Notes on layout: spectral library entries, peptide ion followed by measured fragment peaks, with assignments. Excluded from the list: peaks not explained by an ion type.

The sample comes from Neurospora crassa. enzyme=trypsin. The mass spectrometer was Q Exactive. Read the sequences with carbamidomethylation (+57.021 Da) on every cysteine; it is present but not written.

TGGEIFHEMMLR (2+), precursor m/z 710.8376
m/z=102.055, i=13, annotation=immonium E
m/z=110.072, i=41, annotation=immonium H
m/z=115.050, i=9, annotation=int. GG
m/z=120.081, i=47, annotation=immonium F
m/z=159.076, i=37, annotation=b2+
m/z=175.119, i=49, annotation=y1+
m/z=187.071, i=41, annotation=int. GE
m/z=215.139, i=23, annotation=int. EI-CO
m/z=216.098, i=51, annotation=b3+
m/z=226.083, i=9, annotation=int. GGE-H2O
m/z=243.134, i=13, annotation=int. EI
m/z=244.092, i=24, annotation=int. GGE
m/z=267.108, i=13, annotation=int. HE
m/z=271.175, i=10, annotation=y2-NH3+
m/z=285.133, i=21, annotation=int. FH
m/z=288.203, i=12, annotation=y2+
m/z=300.154, i=11, annotation=int. GEI
m/z=317.145, i=25, annotation=a4+
m/z=327.130, i=17, annotation=b4-H2O+
m/z=345.140, i=83, annotation=b4+
m/z=408.696, i=45, annotation=y6++
m/z=419.242, i=11, annotation=y3+
m/z=550.283, i=47, annotation=y4+
m/z=679.325, i=67, annotation=y5+
m/z=816.384, i=97, annotation=y6+
m/z=963.453, i=100, annotation=y7+
m/z=1076.539, i=24, annotation=y8+
Estimated confidence: 99%

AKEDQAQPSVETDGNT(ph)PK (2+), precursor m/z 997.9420
m/z=101.072, i=16, annotation=immonium Q
m/z=129.103, i=100, annotation=y1-H2O+
m/z=147.113, i=19, annotation=y1+
m/z=200.140, i=34, annotation=b2+
m/z=226.155, i=17, annotation=y2-H2O+
m/z=244.165, i=77, annotation=y2+
m/z=311.172, i=27, annotation=b3-H2O+
m/z=327.203, i=20, annotation=y3-H3PO4+
m/z=329.184, i=29, annotation=b3+
m/z=444.207, i=23, annotation=b4+
m/z=498.266, i=17, annotation=y5-H3PO4+
m/z=572.267, i=8, annotation=b5+
m/z=596.243, i=42, annotation=y5+
m/z=626.289, i=7, annotation=b6-NH3+
m/z=643.307, i=24, annotation=b6+
m/z=711.279, i=15, annotation=y6+
m/z=754.343, i=18, annotation=b7-NH3+
m/z=771.362, i=29, annotation=b7+
m/z=1126.535, i=50, annotation=y11-H3PO4+
m/z=1206.516, i=7, annotation=y11-H2O+
m/z=1224.524, i=40, annotation=y11+
m/z=1335.567, i=7, annotation=y12-NH3+
Estimated confidence: 99%

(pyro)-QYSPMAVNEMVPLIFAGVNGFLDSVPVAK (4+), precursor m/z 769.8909
m/z=102.055, i=5, annotation=immonium E
m/z=104.053, i=18, annotation=immonium M
m/z=120.081, i=65, annotation=immonium F
m/z=129.102, i=20, annotation=y1-H2O+
m/z=136.076, i=7, annotation=immonium Y
m/z=147.113, i=6, annotation=y1+
m/z=169.133, i=9, annotation=int. VP-CO
m/z=183.149, i=27, annotation=int. PL-CO
m/z=197.128, i=15, annotation=int. VP
m/z=200.139, i=7, annotation=y2-H2O+
m/z=211.144, i=47, annotation=int. PL
m/z=214.119, i=4, annotation=int. VN
m/z=218.150, i=25, annotation=y2+
m/z=229.100, i=7, annotation=int. PM
m/z=233.164, i=7, annotation=int. IF-CO
m/z=244.092, i=11, annotation=int. NE
m/z=247.108, i=7, annotation=a2+
m/z=261.160, i=5, annotation=int. IF
m/z=268.165, i=14, annotation=int. PVA
m/z=276.134, i=5, annotation=int. FAG
m/z=300.137, i=15, annotation=int. PMA
m/z=319.141, i=7, annotation=int. NGF
m/z=324.228, i=17, annotation=int. PLI
m/z=343.160, i=5, annotation=int. VNE
m/z=362.134, i=7, annotation=b3+
m/z=375.133, i=13, annotation=int. NEM
m/z=399.206, i=8, annotation=int. PMAV
m/z=414.271, i=100, annotation=y4+
m/z=431.193, i=5, annotation=a4+
m/z=441.176, i=11, annotation=b4-H2O+
m/z=459.187, i=35, annotation=b4+
m/z=471.299, i=8, annotation=int. PLIF
m/z=474.199, i=7, annotation=int. VNEM
m/z=513.250, i=4, annotation=int. PMAVN
m/z=513.339, i=7, annotation=y5+
m/z=590.228, i=24, annotation=b5+
m/z=599.355, i=10, annotation=int. PLIFAG
m/z=600.370, i=20, annotation=y6+
m/z=661.264, i=26, annotation=b6+
m/z=715.399, i=39, annotation=y7+
m/z=760.330, i=11, annotation=b7+
m/z=828.481, i=24, annotation=y8+
m/z=975.543, i=4, annotation=y9+
m/z=1003.418, i=22, annotation=b9+
m/z=1032.575, i=9, annotation=y10+
m/z=1146.619, i=8, annotation=y11+
Estimated confidence: 99%

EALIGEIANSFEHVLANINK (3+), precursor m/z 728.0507
m/z=102.055, i=9, annotation=a1+
m/z=110.072, i=14, annotation=immonium H
m/z=120.081, i=50, annotation=immonium F
m/z=129.102, i=49, annotation=y1-H2O+
m/z=130.086, i=13, annotation=y1-NH3+
m/z=143.118, i=13, annotation=int. IG-CO
m/z=147.113, i=24, annotation=y1+
m/z=157.133, i=9, annotation=int. AL-CO
m/z=159.077, i=9, annotation=int. GE-CO
m/z=171.113, i=22, annotation=int. IG
m/z=173.092, i=26, annotation=a2+
m/z=183.077, i=24, annotation=b2-H2O+
m/z=185.129, i=13, annotation=int. AL
m/z=186.088, i=5, annotation=int. AN
m/z=187.072, i=14, annotation=int. GE
m/z=199.180, i=33, annotation=int. LI-CO
m/z=200.139, i=11, annotation=int. NI-CO
m/z=201.087, i=100, annotation=b2+
m/z=227.175, i=12, annotation=int. LI
m/z=228.134, i=25, annotation=int. NI
m/z=244.130, i=11, annotation=y2-NH3+
m/z=261.155, i=36, annotation=y2+
m/z=284.198, i=8, annotation=int. LIG
m/z=286.178, i=5, annotation=a3+
m/z=296.161, i=12, annotation=b3-H2O+
m/z=299.171, i=12, annotation=int. IAN
m/z=300.155, i=33, annotation=int. IGE
m/z=314.171, i=41, annotation=b3+
m/z=371.192, i=11, annotation=int. GEIA
m/z=488.280, i=12, annotation=y4+
m/z=559.321, i=16, annotation=y5+
m/z=672.409, i=18, annotation=y6+
m/z=693.354, i=9, annotation=y12++
m/z=771.466, i=9, annotation=y7+
m/z=878.444, i=11, annotation=y16++
m/z=908.537, i=17, annotation=y8+
m/z=1037.563, i=5, annotation=y9+
Estimated confidence: 99%

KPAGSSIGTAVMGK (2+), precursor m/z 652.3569
m/z=101.108, i=5, annotation=a1+
m/z=104.053, i=8, annotation=immonium M
m/z=129.102, i=100, annotation=y1-H2O+
m/z=130.086, i=13, annotation=y1-NH3+
m/z=147.113, i=25, annotation=y1+
m/z=186.123, i=8, annotation=y2-H2O+
m/z=204.134, i=31, annotation=y2+
m/z=226.119, i=4, annotation=int. PAG
m/z=226.155, i=6, annotation=b2+
m/z=279.181, i=3, annotation=b3-H2O+
m/z=313.151, i=2, annotation=int. PAGS
m/z=329.181, i=5, annotation=int. GTAV
m/z=335.175, i=23, annotation=y3+
m/z=343.197, i=3, annotation=int. IGTA
m/z=434.241, i=7, annotation=y4+
m/z=588.310, i=4, annotation=y13++
m/z=663.351, i=8, annotation=y7+
m/z=870.465, i=9, annotation=b10+
m/z=969.541, i=8, annotation=b11+
m/z=1007.524, i=8, annotation=y11+
m/z=1060.554, i=6, annotation=y12-H2O+
m/z=1078.544, i=7, annotation=y12+
m/z=1175.617, i=9, annotation=y13+
Estimated confidence: 99%

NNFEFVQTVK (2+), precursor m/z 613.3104
m/z=101.071, i=12, annotation=immonium Q
m/z=120.081, i=100, annotation=immonium F
m/z=129.102, i=45, annotation=y1-H2O+
m/z=130.086, i=23, annotation=y1-NH3+
m/z=147.113, i=41, annotation=y1+
m/z=201.099, i=10, annotation=a2+
m/z=212.067, i=37, annotation=b2-NH3+
m/z=229.094, i=49, annotation=b2+
m/z=246.180, i=11, annotation=y2+
m/z=311.171, i=22, annotation=int. VQT-H2O
m/z=329.182, i=8, annotation=int. VQT
m/z=347.229, i=20, annotation=y3+
m/z=359.134, i=18, annotation=b3-NH3+
m/z=376.158, i=11, annotation=b3+
m/z=424.186, i=14, annotation=int. FEF
m/z=457.279, i=10, annotation=y4-H2O+
m/z=475.289, i=14, annotation=y4+
m/z=574.357, i=20, annotation=y5+
m/z=721.424, i=29, annotation=y6+
m/z=832.464, i=10, annotation=y7-H2O+
m/z=850.468, i=21, annotation=y7+
m/z=997.534, i=13, annotation=y8+
Estimated confidence: 99%